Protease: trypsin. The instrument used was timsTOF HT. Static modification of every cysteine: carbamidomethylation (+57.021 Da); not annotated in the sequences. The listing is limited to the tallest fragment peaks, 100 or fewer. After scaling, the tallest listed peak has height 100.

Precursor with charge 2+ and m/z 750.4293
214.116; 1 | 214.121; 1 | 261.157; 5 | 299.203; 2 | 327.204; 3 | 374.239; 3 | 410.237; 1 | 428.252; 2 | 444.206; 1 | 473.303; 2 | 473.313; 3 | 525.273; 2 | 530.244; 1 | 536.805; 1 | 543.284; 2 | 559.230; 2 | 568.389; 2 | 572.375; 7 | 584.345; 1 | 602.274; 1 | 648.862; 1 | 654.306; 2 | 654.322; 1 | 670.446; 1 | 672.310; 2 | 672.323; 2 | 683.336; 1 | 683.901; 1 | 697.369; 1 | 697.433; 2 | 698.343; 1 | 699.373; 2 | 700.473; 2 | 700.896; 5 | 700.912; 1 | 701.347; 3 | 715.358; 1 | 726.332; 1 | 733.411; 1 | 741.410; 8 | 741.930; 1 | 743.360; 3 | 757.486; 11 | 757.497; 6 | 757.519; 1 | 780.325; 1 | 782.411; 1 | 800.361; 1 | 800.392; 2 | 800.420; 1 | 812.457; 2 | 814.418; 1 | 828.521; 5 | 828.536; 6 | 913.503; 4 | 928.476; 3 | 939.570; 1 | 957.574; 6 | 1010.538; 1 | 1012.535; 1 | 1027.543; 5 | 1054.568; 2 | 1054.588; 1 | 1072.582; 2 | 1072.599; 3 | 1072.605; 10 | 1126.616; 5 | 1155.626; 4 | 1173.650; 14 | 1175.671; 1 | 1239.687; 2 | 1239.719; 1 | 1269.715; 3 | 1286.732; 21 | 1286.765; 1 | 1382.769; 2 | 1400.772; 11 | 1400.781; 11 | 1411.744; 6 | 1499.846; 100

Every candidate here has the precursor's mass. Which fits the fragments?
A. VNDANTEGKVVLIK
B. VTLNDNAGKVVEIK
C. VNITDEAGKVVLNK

C, that is, VNITDEAGKVVLNK.

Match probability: 0.99
Interpreted peaks: 1499.846: p, 1286.732: y12, 1173.650: y11, 1400.772: y13, 741.410: p-H2O^2, 572.375: y5, 757.497: y7, 957.574: y9, 828.536: y8, 1027.543: b10, 700.896: y13^2, 261.157: y2, 1126.616: b11, 1155.626: y11-H2O, 374.239: y3, 743.360: b7, 1072.599: y10, 928.476: b9, 473.313: y4, 327.204: b3, 1269.715: y12-NH3, 1382.769: y13-H2O, 700.473: y6, 428.252: b4, 299.203: a3, 543.284: b5, 672.323: b6, 525.273: b5-H2O, 1239.687: b12, 800.392: b8, 654.306: b6-H2O, 214.121: b2, 536.805: y10^2, 1054.588: y10-H2O, 410.237: b4-H2O, 939.570: y9-H2O, 726.332: b7-NH3